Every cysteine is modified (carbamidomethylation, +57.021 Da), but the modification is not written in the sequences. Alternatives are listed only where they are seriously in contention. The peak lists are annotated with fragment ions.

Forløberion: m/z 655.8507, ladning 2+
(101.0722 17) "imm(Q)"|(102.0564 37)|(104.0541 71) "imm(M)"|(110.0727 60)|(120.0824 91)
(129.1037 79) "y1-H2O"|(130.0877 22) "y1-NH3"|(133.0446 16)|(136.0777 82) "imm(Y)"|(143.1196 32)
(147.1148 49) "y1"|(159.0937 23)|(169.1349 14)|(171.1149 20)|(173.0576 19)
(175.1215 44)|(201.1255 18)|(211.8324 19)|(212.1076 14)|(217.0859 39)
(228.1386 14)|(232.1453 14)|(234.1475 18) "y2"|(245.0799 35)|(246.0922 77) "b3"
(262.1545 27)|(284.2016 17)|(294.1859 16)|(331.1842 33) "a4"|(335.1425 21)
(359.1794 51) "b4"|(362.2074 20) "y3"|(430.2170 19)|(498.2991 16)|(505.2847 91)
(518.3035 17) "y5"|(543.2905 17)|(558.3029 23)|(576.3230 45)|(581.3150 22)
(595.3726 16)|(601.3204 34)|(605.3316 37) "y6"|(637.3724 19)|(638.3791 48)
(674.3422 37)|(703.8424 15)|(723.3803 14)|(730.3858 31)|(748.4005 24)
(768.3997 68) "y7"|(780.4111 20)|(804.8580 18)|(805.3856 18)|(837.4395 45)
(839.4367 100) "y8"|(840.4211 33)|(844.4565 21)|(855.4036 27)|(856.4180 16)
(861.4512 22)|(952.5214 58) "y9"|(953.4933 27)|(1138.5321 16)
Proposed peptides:
  GGMLLAYSGVQSK, confident
Mass error: +12.8 ppm; Source protein: Calcium uptake protein 1, mitochondrial (MICU1, Q9BPX6); Organism: Homo sapiens; Measured neutral mass: 1309.687 Da; Peptide ends: one end was not made by the enzyme

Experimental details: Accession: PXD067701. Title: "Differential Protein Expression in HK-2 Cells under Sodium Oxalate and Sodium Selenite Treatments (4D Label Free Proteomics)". Species: Homo sapiens. The sample: strain: HK-2; material: cells. Digestion protease: trypsin. Fragmentation by HCD; spectra measured on Q Exactive.